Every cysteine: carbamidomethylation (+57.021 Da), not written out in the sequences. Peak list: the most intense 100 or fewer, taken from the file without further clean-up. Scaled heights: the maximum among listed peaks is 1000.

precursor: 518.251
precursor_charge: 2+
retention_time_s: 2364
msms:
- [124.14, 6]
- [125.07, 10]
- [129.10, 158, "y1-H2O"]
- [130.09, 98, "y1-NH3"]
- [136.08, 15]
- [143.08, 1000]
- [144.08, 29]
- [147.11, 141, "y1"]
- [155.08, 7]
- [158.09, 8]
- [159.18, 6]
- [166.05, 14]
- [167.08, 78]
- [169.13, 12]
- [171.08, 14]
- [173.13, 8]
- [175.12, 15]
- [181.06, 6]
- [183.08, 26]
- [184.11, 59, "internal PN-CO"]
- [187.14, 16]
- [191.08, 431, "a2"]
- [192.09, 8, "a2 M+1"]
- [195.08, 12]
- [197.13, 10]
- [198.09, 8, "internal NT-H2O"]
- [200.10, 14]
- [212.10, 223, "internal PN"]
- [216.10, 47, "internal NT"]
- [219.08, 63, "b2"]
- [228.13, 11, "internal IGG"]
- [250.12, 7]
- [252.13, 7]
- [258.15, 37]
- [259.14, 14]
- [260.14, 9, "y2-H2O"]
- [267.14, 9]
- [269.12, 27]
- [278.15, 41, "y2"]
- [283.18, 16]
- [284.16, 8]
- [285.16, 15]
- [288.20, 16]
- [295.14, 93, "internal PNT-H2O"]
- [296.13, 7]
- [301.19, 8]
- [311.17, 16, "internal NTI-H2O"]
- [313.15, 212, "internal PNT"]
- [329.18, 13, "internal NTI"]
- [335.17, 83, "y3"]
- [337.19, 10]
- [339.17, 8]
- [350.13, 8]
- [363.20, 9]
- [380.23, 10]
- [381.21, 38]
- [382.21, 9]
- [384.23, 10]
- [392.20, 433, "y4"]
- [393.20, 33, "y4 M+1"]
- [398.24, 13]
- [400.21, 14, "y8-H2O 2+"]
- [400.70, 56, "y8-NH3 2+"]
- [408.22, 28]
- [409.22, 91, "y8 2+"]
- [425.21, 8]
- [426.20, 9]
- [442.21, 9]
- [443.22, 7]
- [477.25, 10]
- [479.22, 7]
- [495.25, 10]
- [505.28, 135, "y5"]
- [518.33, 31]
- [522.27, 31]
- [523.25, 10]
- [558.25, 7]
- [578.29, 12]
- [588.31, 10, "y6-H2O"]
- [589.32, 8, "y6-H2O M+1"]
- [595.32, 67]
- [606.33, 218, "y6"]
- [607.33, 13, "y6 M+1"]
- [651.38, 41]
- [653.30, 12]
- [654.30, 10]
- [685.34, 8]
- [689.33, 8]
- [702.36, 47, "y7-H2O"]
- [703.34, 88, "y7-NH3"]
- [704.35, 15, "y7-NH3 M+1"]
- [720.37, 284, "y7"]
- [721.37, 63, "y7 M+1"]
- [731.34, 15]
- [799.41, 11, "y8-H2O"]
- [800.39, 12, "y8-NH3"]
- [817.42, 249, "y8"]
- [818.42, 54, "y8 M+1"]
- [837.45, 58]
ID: SMPNTIGGMK 99%
Mods: none
Formula: C42H74N12O14S2
Share of listed intensity explained: 64%
Protein's organism: Treponema denticola
Observed mass: 1034.487 Da
Order taken from the database: S1-M2

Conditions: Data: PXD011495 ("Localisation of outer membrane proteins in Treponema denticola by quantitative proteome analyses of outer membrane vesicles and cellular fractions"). The sample under study is from Treponema denticola ATCC 35405. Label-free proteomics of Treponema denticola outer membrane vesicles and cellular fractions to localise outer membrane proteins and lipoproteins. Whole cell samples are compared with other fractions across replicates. Sample conditions: strain: ATCC 35405. For digestion, trypsin was used. The data come from Q Exactive.